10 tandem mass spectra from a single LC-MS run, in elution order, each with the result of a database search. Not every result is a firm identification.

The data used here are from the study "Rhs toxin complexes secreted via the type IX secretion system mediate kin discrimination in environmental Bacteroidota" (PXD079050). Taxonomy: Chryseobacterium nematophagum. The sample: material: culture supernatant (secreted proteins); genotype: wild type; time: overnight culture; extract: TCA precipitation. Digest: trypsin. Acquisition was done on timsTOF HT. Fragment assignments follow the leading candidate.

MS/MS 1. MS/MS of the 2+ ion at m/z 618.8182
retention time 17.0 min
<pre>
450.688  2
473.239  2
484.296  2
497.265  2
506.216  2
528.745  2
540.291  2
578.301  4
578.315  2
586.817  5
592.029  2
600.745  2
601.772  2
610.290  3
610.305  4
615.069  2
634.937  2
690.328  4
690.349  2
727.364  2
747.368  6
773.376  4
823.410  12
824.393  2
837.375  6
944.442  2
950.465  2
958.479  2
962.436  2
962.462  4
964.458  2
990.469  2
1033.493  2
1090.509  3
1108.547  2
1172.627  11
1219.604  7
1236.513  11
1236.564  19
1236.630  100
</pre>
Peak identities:
690.349 y(6)
837.375 y(7) +M[Oxidation]
950.465 y(8) +L
1108.547 y(10) +SA
747.368 b(7)
962.462 b(9) +SQ
1090.509 b(10) +Q
473.239 y(4)-NH3
773.376 y(7)-CH4SO
944.442 b(9)-H2O
586.817 parent-CH4SO 2+
610.305 parent-NH3 2+
1236.630 parent
Likeliest peptide: KSALM[Oxidation]AESQQK
How sure: probable, 90%
Alternatives: none in contention
Share of listed intensity explained: 57%
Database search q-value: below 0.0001
Measured neutral mass: 1235.622 Da

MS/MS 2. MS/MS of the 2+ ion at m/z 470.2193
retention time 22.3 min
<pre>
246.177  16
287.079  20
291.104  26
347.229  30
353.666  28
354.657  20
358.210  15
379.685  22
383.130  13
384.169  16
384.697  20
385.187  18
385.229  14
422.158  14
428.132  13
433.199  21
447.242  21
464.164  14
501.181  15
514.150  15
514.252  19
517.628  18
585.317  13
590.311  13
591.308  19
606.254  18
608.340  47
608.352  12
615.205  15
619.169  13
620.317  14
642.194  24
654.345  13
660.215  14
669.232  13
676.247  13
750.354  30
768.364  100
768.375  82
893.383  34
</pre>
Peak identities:
246.177 y(2) +VK
347.229 y(3) +T
608.340 y(5) +NF
768.375 y(6) +C[Carbamidomethyl]
591.308 y(5)-NH3
750.354 y(6)-H2O
433.199 y(7)-NH3 2+
428.132 b(4)-H2O
676.247 b(6)-H2O
Likeliest peptide: GNC[Carbamidomethyl]NFTVK
How sure: secure, 99%
Alternatives: none in contention
Share of listed intensity explained: 30%
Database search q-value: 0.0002
Measured neutral mass: 938.424 Da

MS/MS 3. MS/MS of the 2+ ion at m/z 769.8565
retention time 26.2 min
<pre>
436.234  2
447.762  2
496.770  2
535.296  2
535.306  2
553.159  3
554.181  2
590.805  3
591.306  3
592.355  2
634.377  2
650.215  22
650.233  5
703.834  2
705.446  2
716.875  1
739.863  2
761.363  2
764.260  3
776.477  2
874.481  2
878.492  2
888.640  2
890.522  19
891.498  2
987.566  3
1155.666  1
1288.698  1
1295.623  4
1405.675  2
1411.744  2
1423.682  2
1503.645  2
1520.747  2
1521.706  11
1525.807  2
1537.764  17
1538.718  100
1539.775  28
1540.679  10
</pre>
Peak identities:
436.234 y(3) +FNR
535.296 y(4) +V
634.377 y(5) +V
496.770 y(8) 2+ +DDK
590.805 y(10) 2+ +ST
1295.623 y(11) +D
1423.682 y(12) +Q
1405.675 y(12)-H2O
703.834 y(12)-NH3 2+
761.363 parent-NH3 2+
1538.718 parent
591.306 y(10) 2+ isotope
Likeliest peptide: DQDSTDDKVVFNR
How sure: probable, 90%
Alternatives: none in contention
Share of listed intensity explained: 44%
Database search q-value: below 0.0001
Measured neutral mass: 1537.698 Da

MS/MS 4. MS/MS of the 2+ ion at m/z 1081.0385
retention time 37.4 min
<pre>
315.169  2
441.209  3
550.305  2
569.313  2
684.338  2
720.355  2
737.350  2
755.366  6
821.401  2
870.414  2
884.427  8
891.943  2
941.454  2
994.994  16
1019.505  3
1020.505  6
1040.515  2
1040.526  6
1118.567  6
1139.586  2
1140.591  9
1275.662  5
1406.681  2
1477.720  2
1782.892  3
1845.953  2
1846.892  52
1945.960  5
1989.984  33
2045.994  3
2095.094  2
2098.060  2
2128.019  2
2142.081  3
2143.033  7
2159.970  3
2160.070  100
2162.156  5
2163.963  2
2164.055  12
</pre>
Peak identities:
720.355 y(7)
821.401 y(8) +T
1406.681 y(13)
1477.720 y(14) +A
1846.892 y(18)
1945.960 y(19) +V
315.169 b(3) +NTV
684.338 b(7)
755.366 b(8) +A
1782.892 y(18)-CH4SO
737.350 b(8)-H2O
441.209 internal PGSQA
Likeliest peptide: NTVPGSQAPDLM[Oxidation]ITDSNGSIK
How sure: probable, 90%
Alternatives: none in contention
Share of listed intensity explained: 25%
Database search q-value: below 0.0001
Measured neutral mass: 2160.062 Da

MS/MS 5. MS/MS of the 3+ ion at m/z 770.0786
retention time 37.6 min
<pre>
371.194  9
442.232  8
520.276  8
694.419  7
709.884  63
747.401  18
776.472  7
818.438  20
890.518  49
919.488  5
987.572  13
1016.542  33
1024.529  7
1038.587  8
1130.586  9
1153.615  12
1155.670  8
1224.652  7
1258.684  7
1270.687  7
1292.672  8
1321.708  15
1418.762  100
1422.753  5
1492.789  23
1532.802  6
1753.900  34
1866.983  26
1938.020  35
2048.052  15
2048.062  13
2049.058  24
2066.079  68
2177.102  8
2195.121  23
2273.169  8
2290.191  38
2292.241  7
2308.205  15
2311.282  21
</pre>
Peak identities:
520.276 y(5)
747.401 y(7) +NI
818.438 y(8) +A
919.488 y(9) +T
1016.542 y(10) +P
1130.586 y(11) +N
1258.684 y(12) +K
1492.789 y(14) +AY
1753.900 y(16) +NF
1866.983 y(17) +L
1938.020 y(18) +A
2066.079 y(19) +Q
2195.121 y(20) +E
371.194 b(3) +IEQ
442.232 b(4) +A
1292.672 b(11)
2048.052 y(19)-H2O
2049.058 y(19)-NH3
1024.529 y(19)-H2O 2+
2177.102 y(20)-H2O
2308.205 parent
Likeliest peptide: IEQALNFAYKNPTANISASQK
How sure: secure, 99%
Alternatives: none in contention
Share of listed intensity explained: 51%
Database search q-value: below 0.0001
Measured neutral mass: 2307.214 Da
Likely co-fragmented peptide: VKVQHIANPPADGSSIAYTLVK/3 at m/z 770.09, with y(6) 694.419, b(9) 987.572, y(10) 1038.587, y(11) 1153.615, b(11) 1155.670, y(12) 1224.652, y(13) 1321.708, y(14) 1418.762, y(15) 1532.802

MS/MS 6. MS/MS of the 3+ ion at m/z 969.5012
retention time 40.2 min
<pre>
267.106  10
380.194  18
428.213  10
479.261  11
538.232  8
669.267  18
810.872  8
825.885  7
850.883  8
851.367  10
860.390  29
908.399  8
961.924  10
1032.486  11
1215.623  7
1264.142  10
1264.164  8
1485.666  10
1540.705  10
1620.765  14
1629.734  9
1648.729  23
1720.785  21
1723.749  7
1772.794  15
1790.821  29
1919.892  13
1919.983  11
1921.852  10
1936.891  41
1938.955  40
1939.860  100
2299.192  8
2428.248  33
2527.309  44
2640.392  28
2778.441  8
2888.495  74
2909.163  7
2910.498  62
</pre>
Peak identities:
2299.192 y(21)
2428.248 y(22) +E
2527.309 y(23) +V
1264.164 y(23) 2+
2640.392 y(24) +L
267.106 b(2) +EH
380.194 b(3) +L
479.261 b(4) +V
Likeliest peptide: EHLVEATNTEVKVYRVGDEFVVSSAK
How sure: uncertain, 60%
Alternatives: none in contention
Measured neutral mass: 2905.482 Da

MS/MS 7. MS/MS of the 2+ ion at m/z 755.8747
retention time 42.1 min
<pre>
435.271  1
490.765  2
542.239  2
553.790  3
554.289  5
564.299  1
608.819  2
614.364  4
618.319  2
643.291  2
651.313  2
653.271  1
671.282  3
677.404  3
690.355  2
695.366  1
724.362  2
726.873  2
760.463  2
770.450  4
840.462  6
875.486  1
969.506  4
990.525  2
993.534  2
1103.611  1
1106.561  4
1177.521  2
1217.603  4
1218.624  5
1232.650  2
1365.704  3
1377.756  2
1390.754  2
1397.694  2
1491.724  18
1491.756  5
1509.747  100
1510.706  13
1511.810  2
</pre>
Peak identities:
435.271 y(3) +FLR
677.404 y(5) +IE
840.462 y(6) +Y
969.506 y(7) +E
1106.561 y(8) +H
553.790 y(8) 2+
542.239 b(4)
671.282 b(5) +E
1217.603 y(9)-NH3
608.819 y(9)-H2O 2+
653.271 b(5)-H2O
Likeliest peptide: EFQHEYIEFLR
How sure: secure, 99%
Alternatives: none in contention
Share of listed intensity explained: 15%
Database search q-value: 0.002
Protein's organism: Chryseobacterium nematophagum
Measured neutral mass: 1509.735 Da

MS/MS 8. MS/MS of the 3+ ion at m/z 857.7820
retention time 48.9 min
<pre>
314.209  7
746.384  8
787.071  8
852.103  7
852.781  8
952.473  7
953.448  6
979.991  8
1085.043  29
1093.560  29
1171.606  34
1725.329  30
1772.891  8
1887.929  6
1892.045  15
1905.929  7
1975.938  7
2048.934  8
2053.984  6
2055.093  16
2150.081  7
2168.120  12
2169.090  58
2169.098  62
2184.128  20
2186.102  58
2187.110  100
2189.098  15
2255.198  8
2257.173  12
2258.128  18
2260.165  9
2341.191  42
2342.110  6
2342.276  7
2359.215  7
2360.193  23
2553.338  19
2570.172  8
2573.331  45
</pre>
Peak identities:
1892.045 y(16)
2055.093 y(17) +Y
2184.128 y(18) +E
2255.198 y(19) +A
1171.606 y(20) 2+ +S
852.103 parent-NH3 3+
Likeliest peptide: TGASAEYETTVRPFNTNIM[Oxidation]LVLK
How sure: uncertain, 60%
Alternatives: none in contention
Measured neutral mass: 2570.324 Da

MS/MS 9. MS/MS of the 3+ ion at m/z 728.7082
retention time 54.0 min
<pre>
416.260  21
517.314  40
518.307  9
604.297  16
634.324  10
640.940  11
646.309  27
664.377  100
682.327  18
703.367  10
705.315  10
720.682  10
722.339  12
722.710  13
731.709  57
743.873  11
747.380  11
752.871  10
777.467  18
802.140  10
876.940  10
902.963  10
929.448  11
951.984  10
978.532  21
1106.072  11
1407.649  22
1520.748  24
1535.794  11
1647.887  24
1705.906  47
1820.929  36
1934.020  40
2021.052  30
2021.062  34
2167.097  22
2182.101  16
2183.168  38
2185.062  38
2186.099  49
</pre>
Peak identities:
416.260 y(4)
517.314 y(5) +T
664.377 y(6) +F
777.467 y(7) +I
978.532 y(9) +SN
1535.794 y(13)
1705.906 y(15) +GI
1820.929 y(16) +D
1934.020 y(17) +L
2021.052 y(18) +S
1407.649 b(12)
1520.748 b(13) +I
722.710 parent-H2O 3+
Likeliest peptide: YSLDGIKWQDSNIFTGLAR
How sure: secure, 99%
Alternatives: none in contention
Share of listed intensity explained: 46%
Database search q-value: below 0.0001
Measured neutral mass: 2183.103 Da

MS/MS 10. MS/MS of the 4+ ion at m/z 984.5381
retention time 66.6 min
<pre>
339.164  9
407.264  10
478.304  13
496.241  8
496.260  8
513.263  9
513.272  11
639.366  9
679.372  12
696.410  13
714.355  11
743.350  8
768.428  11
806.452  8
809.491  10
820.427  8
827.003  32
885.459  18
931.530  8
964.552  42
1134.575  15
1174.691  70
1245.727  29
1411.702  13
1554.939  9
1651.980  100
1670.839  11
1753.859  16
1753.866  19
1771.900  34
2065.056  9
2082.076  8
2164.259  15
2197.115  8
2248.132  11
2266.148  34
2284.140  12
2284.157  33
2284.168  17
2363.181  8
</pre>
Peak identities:
768.428 y(6)
964.552 y(8) +PV
1174.691 y(10) +PL
1245.727 y(11) +A
1554.939 y(14) +PVI
1651.980 y(15) +P
2164.259 y(20)
696.410 b(6)
809.491 b(7) +I
1670.839 b(14)
1771.900 b(15) +T
2197.115 b(19)
2284.157 b(20) +S
339.164 b(3)-NH3
679.372 b(6)-NH3
1411.702 b(12)-NH3
1753.866 b(15)-H2O
2065.056 b(18)-H2O
2266.148 b(20)-H2O
2363.181 b(21)-H2O
407.264 internal PPVI
478.304 internal PPVIA
513.272 internal PITNS
Likeliest peptide: QVQINLIDKTC[Carbamidomethyl]DIETPITNSPPVIAPLPVFYTIPK
How sure: probable, 90%
Alternatives: none in contention
Share of listed intensity explained: 72%
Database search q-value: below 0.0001
Measured neutral mass: 3934.123 Da